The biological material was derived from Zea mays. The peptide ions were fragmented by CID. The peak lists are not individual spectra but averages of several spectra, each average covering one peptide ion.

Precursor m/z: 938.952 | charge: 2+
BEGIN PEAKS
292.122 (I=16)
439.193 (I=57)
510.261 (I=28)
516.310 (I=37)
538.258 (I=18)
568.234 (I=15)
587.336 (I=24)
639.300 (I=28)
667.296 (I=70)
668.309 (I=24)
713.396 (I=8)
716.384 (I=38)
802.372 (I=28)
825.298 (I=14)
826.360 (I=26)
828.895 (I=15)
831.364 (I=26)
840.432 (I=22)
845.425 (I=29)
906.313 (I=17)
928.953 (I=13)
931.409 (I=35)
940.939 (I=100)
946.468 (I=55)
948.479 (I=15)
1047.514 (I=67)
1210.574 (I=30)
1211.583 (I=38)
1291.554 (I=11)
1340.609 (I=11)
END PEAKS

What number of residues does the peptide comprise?
Length: 18 residues.

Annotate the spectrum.
516.310 (y6) | 587.336 (y7) | 716.384 (y8) | 845.425 (y9) | 946.468 (y10) | 1047.514 (y11) | 1210.574 (y12) | 828.895 (y16 2+) | 292.122 (b3) | 439.193 (b4) | 538.258 (b5) | 667.296 (b6) | 931.409 (b8) | 510.261 (a5) | 639.300 (a6) | 668.309 (b6 13C) | 1211.583 (y12 13C)

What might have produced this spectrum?
1) GYAFVEYTTEEAGGAALK (99%)

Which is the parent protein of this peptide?
Organelle RRM domain-containing protein 1, chloroplastic (ORRM1, C0HFE5), residues 341 to 358.

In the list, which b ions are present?
b3, b4, b5, b6 and b8.

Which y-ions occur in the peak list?
y6, y7, y8, y9, y10, y11, y12 and y16.